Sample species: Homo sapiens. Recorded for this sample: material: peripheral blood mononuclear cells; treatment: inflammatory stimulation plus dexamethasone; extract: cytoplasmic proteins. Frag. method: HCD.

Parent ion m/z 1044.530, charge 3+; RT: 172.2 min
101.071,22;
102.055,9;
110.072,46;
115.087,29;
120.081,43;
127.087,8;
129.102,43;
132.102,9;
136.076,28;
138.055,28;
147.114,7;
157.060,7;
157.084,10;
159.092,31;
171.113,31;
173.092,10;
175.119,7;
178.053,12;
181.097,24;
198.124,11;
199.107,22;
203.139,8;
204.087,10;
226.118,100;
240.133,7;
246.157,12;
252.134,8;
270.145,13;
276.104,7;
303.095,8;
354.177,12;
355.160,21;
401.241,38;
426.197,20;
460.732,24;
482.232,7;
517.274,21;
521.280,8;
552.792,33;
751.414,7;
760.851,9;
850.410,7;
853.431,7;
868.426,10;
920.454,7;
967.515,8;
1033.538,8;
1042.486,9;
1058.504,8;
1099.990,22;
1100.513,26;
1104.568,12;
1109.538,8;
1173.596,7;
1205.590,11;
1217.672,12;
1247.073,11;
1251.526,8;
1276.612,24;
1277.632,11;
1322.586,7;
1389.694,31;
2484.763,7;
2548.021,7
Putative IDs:
- [+42.0106]-QVSNAKEQEESLTKQLDGAIC[+57.0215]KEQEVK	90%
Modifications: acetylation on the N-terminus and carbamidomethylation on C21
Chemical formula: C130H219N37O50S
Calculated monoisotopic mass: 3130.5452 Da
Bond coverage: 7 of 26
Measured neutral mass: 3130.568 Da
Labelled peaks: 129.102 (y1-18), 552.792 (y9^2), 1389.694 (y12), 460.732 (y7^2), 1276.612 (y11), 101.071 (imm. Q), 517.274 (y8^2), 270.145 (b2), 1104.568 (y9), 102.055 (imm. E), 252.134 (b2-18), 1033.538 (y8), 920.454 (y7), 147.114 (y1)